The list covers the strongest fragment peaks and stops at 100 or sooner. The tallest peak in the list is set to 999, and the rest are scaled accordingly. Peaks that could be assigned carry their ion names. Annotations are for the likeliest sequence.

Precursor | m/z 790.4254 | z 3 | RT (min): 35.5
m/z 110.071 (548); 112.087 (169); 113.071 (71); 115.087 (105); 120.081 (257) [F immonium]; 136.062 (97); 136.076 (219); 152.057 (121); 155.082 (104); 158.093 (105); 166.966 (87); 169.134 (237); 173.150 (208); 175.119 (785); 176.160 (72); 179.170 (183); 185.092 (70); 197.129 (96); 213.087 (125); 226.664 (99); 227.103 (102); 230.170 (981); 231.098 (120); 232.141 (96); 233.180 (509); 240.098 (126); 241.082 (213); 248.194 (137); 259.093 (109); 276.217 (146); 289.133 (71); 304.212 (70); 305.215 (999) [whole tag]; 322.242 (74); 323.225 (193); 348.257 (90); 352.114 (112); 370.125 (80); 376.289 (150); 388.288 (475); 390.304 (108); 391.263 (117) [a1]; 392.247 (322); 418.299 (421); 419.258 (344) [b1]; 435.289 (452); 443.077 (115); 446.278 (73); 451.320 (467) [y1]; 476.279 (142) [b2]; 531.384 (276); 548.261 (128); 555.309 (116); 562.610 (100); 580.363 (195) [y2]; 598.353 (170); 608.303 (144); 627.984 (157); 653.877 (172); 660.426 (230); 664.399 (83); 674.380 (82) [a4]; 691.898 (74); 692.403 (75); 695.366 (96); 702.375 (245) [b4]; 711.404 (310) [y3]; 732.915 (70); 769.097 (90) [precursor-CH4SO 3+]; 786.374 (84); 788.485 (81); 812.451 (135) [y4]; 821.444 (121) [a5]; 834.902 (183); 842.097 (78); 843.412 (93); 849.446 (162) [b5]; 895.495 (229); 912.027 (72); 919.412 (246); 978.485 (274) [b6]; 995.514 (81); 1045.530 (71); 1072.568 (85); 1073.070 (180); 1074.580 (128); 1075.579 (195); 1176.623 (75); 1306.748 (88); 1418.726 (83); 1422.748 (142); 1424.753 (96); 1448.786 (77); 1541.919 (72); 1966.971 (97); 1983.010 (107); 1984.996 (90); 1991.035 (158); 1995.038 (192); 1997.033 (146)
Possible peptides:
1. (tmtpro)-NGPEFEK(tmtpro)M(ox)TMEK(tmtpro) 90%
Modifications: a TMTpro tag on the N-terminus, a TMTpro tag on K7, oxidation on M8 and a TMTpro tag on K12 | Formula: C85[13C]21H172N18[15N]6O31S2 | Precursor error: -1.9 ppm | Bond coverage: 9 of 11 | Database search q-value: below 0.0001 | Protein: Calcium homeostasis endoplasmic reticulum protein (CHERP, Q8IWX8) | Order not fixed by the main ion series: P3-E4, K7-M8

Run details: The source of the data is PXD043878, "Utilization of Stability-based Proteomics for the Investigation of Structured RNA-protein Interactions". The sample is from Homo sapiens. Recorded for this sample: strain: LNCaP; material: nuclear lysate. Peptides were produced with trypsin as the protease. Acquisition details: instrument Orbitrap Exploris 480, fragmentation HCD.